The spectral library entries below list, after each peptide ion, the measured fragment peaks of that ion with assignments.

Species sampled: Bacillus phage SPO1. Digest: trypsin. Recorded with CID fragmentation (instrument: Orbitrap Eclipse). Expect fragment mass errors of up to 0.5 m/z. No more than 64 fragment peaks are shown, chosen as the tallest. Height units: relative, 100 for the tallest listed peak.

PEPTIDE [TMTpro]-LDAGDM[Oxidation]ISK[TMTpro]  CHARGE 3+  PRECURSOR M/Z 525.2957
924.26: 12
923.14: 31
776.24: 6 b_5
738.06: 1
721.19: 4
660.91: 1
652.29: 2 y_3 13C
651.13: 9 y_3
622.12: 2
604.03: 1
563.72: 1
562.18: 49 b_8++
553.14: 4 b_8-H2O++
547.95: 2
544.55: 1
539.19: 11 y_2 13C
538.21: 100 y_2
537.12: 3
533.10: 2
519.18: 9
513.26: 16
510.18: 3
509.58: 6 b_7-H2O++
507.16: 1
506.00: 1
504.67: 48
503.82: 8
497.86: 3
496.54: 1
495.75: 7
486.76: 1
464.65: 1
463.13: 2
462.17: 96 b_6++
461.35: 3
453.05: 3
452.07: 8 y_1 13C
451.15: 27 y_1
450.33: 3
429.07: 2
418.13: 1
399.77: 8 y_4++
390.94: 2
388.55: 1
326.67: 1
326.08: 6 y_3++
Estimated confidence: 99%

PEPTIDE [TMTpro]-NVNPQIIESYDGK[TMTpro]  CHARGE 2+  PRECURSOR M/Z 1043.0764
1932.49: 8
1931.52: 32
1930.46: 32
1929.42: 26
1928.47: 24
1927.50: 15
1926.50: 17
1925.51: 27
1924.47: 9
1856.46: 11
1667.45: 19
1635.39: 7
1579.35: 29
1578.38: 94
1577.34: 21 b_11
1569.37: 16
1568.39: 47
1567.35: 8 y_11
1561.32: 9
1455.57: 35
1454.37: 100
1453.39: 33 y_10
1445.32: 9
1436.45: 10 y_10-NH3
1357.45: 7
1300.35: 10
1229.32: 15
1228.33: 9 y_8
1214.26: 7
1213.27: 28
1212.30: 11 b_8
1117.44: 10
1116.30: 50
1115.20: 31 y_7
1084.32: 34
1083.29: 16 b_7
1026.15: 7
1025.42: 9
1003.32: 28
1002.24: 25 y_6
985.01: 11
972.45: 8
971.27: 37
970.23: 39 b_6
943.36: 8
942.05: 7
928.71: 8
874.21: 25
873.13: 27 y_5
858.24: 17
857.17: 19 b_5
787.16: 8 y_4 13C
786.16: 14 y_4
633.11: 35 b_3 13C
632.10: 76 b_3
624.18: 7 y_3 13C
623.07: 16 y_3
519.11: 9 b_2 13C
518.09: 25 b_2
509.25: 25 y_2 13C
508.19: 71 y_2
490.15: 7
420.10: 7 b_1 13C
419.08: 22 b_1
Estimated confidence: 99%

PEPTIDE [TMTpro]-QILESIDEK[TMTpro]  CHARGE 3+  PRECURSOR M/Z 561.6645
989.33: 2 b_6 13C
988.29: 5 b_6
876.08: 2 b_5 13C
875.16: 6 b_5
858.16: 2 b_5-H2O 13C
857.22: 7 b_5-H2O
809.45: 2
808.94: 2
808.36: 3 y_4
792.19: 100
791.30: 55
789.26: 2 b_4 13C
788.17: 11 b_4
696.15: 13 y_3 13C
695.10: 65 y_3
680.17: 2
677.18: 12 y_3-H2O
659.04: 5 b_3
617.64: 2
616.68: 59 b_8++
581.03: 5 y_2 13C
580.13: 18 y_2
579.56: 1
567.37: 3
566.50: 2
552.04: 18 b_7++
549.57: 10
546.17: 5 b_2
543.26: 2
540.16: 1
538.10: 3
528.31: 35
523.89: 2
523.20: 5
522.49: 4
521.95: 2
512.54: 1
494.76: 81 b_6++
493.74: 1
487.57: 3
486.86: 3
485.72: 89 b_6-H2O++
480.70: 5
471.67: 2
452.13: 8 y_1 13C
451.16: 49 y_1
450.08: 2
448.18: 7 y_5++
445.08: 3
438.97: 4
438.09: 12 b_5++
432.78: 1
429.13: 13 b_5-H2O++
424.13: 2
417.48: 1
404.57: 5 y_4++
395.10: 3
394.45: 3 b_4++
388.15: 1
348.20: 4
330.14: 3
316.15: 3
290.69: 2
244.93: 3
Estimated confidence: 99%

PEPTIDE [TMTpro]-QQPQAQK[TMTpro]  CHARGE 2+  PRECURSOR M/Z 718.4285
1305.47: 2
1282.33: 11
1281.37: 34
1280.31: 40
1279.27: 27
1278.30: 24
1277.34: 13
1276.37: 24
1275.27: 36
1274.10: 8
1263.27: 5
1262.29: 2
1259.36: 2
1207.43: 6
1206.33: 8
1204.20: 4
1203.20: 4
1132.32: 2
1113.06: 2
1004.23: 3 y_6 13C
1003.24: 14 y_6
987.54: 2 y_6-NH3 13C
986.36: 30 y_6-NH3
985.17: 26 b_6
876.84: 4
876.10: 22 y_5 13C
875.14: 100 y_5
874.04: 2
858.49: 3
857.06: 24 b_5
829.22: 3 a_5
787.16: 3 b_4 13C
786.11: 9 b_4
778.22: 3 y_4
761.12: 2
736.58: 2
709.59: 23
700.71: 3
700.11: 4
687.35: 2
685.97: 3
656.65: 2
651.19: 2 y_3 13C
650.18: 15 y_3
603.56: 2
580.16: 3 y_2 13C
579.18: 13 y_2
566.72: 2
562.17: 11 b_2 13C
561.15: 85 b_2
559.97: 2
557.20: 2
533.06: 10 a_2
492.90: 6
451.14: 27 y_1
450.16: 8
434.18: 6 b_1 13C
433.20: 38 b_1
405.21: 4 a_1
323.10: 2
322.11: 3
304.85: 2
231.93: 2
230.15: 2
Estimated confidence: 99%